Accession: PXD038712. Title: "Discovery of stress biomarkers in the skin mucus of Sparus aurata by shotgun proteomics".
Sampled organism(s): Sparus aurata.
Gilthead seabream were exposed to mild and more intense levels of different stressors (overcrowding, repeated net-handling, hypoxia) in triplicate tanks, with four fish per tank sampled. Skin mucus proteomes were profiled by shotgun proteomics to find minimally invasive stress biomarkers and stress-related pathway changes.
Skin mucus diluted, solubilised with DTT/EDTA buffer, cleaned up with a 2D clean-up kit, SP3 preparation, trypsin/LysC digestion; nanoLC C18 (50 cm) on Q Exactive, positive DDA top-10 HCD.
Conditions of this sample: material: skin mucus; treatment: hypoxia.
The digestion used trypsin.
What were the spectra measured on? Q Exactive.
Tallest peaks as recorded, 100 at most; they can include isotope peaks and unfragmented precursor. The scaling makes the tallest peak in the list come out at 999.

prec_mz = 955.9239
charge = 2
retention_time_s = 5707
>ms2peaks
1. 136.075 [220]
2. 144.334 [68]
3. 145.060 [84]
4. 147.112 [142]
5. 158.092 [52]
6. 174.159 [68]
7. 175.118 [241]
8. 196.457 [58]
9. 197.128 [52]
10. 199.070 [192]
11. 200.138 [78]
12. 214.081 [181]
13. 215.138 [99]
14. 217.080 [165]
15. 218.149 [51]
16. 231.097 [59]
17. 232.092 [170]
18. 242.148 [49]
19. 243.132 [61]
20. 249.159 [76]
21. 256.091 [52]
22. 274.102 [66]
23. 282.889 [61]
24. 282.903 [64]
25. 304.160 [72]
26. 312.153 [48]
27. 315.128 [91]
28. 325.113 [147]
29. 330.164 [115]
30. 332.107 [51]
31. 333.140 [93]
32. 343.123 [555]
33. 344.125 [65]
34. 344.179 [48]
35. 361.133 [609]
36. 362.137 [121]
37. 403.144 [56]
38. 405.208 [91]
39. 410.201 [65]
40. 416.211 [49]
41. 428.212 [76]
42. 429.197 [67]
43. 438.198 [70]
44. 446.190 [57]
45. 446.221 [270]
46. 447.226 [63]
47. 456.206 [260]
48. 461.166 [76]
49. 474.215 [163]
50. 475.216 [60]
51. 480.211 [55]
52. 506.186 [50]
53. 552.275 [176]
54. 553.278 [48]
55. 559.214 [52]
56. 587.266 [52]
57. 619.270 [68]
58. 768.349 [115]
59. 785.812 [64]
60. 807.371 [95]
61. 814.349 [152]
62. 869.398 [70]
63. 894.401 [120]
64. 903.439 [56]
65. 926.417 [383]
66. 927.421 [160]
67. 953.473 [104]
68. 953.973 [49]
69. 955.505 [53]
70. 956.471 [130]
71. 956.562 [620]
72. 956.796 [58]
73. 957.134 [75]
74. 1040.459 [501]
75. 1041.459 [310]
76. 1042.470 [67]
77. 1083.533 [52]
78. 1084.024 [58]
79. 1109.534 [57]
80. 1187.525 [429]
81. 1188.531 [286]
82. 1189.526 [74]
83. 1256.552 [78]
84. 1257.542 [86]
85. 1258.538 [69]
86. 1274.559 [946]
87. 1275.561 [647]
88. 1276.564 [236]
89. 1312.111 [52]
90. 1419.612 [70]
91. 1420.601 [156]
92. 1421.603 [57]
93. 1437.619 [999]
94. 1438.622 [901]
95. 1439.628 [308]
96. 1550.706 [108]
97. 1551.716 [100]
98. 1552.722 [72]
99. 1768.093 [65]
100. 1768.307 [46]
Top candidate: SGSEIYSFNGTSEFTER, probability 0.99
Formula: C82H119N21O32 | Calculated monoisotopic mass: 1909.8330 Da | Intensity explained: 76% | Bonds covered: 14 of 16 | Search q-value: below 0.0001 | Organism: Sparus aurata | Measured neutral mass: 1909.833 Da | Residues the ladder does not order: S1-G2, S12-E13
Assigned peaks:
| m/z | ion |
|---|---|
| 1437.619 | y12 |
| 1274.559 | y11 |
| 1438.622 | y12 13C |
| 1275.561 | y11 13C |
| 361.133 | b4 |
| 343.123 | b4-H2O |
| 1040.459 | y9 |
| 1187.525 | y10 |
| 926.417 | y8 |
| 1041.459 | y9 13C |
| 1439.628 | y12 13C2 |
| 1188.531 | y10 13C |
| 446.221 | a5 |
| 456.206 | b5-H2O |
| 175.118 | y1 |
| 1276.564 | y11 13C2 |
| 136.075 | immonium Y |
| 199.070 | SE-H2O internal |
| 214.081 | b3-H2O |
| 552.275 | y4 |
| 232.092 | b3 |
| 217.080 | SE internal |
| 474.215 | b5 |
| 927.421 | y8 13C |
| 1420.601 | y12-NH3 |
| 362.137 | b4 13C |
| 330.164 | SEI internal |
| 768.349 | y6 |
| 1550.706 | y13 |
| 1551.716 | y13 13C |
| 215.138 | EI-CO internal |
| 333.140 | a4 |
| 405.208 | y3 |
| 1257.542 | y11-NH3 |
| 145.060 | b2 |
| 1256.552 | y11-H2O |
| 1189.526 | y10 13C2 |
| 1552.722 | y13 13C2 |
| 304.160 | y2 |
| 869.398 | y7 |
| 1419.612 | y12-H2O |
| 1258.538 | y11-NH3 13C |
| 619.270 | b6-H2O |
| 1042.470 | y9 13C2 |
| 274.102 | GSE internal |
| 344.125 | b4-H2O 13C |
| 447.226 | a5 13C |
| 243.132 | EI internal |
| 475.216 | b5 13C |
| 231.097 | TE internal |
| 1421.603 | y12-NH3 13C |
| 256.091 | GSE-H2O internal |
| 158.092 | y1-NH3 |
| 553.278 | y4 13C |
| 312.153 | SEI-H2O internal |